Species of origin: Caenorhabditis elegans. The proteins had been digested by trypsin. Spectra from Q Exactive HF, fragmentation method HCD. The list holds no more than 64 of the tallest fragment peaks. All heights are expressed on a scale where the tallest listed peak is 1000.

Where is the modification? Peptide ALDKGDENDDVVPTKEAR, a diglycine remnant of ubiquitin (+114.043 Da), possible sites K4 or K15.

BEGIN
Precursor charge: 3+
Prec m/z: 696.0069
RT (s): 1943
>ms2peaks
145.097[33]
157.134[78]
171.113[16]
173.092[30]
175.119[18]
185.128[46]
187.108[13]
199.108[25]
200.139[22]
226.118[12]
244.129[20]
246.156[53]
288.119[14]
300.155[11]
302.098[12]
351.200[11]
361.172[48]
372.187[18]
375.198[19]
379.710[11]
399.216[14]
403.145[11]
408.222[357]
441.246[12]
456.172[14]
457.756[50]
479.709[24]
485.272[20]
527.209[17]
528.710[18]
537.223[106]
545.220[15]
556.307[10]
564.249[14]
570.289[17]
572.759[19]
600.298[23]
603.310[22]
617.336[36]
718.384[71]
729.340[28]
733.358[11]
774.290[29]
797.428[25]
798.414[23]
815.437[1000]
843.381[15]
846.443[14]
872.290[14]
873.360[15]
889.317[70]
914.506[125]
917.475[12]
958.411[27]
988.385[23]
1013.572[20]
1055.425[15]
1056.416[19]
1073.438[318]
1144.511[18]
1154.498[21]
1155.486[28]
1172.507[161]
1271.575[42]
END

With the modification on K15 there is a fit to y6++ at 408.222, y6 at 815.437 and b10 at 1073.438; with it on K4 there is not. K15 bears the modification, and the peptide is ALDKGDENDDVVPTK[GG]EAR.

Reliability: very high
Matched peaks: y1 (175.119), y2 (246.156), y3 (375.198), y4 (617.336), y5 (718.384), y6 (815.437), y6++ (408.222), y7 (914.506), y7++ (457.756), y8 (1013.572), b2 (185.128), b3 (300.155), b5 (485.272), b6 (600.298), b7 (729.340), b8 (843.381), b9 (958.411), b9++ (479.709), b10 (1073.438), b10++ (537.223), b11 (1172.507), b12 (1271.575), y6-H2O (797.428), y6-NH3 (798.414), y6-H2O++ (399.216), b10-H2O (1055.425), b10-NH3 (1056.416), b10-NH3++ (528.710), b11-H2O (1154.498), b11-NH3 (1155.486), a2 (157.134), a11 (1144.511), int PT-CO (171.113), int PT (199.108), int DK (244.129), int GDE (302.098), int K[GG]E (372.187), int PTK[GG] (441.246), int PTK[GG]E (570.289)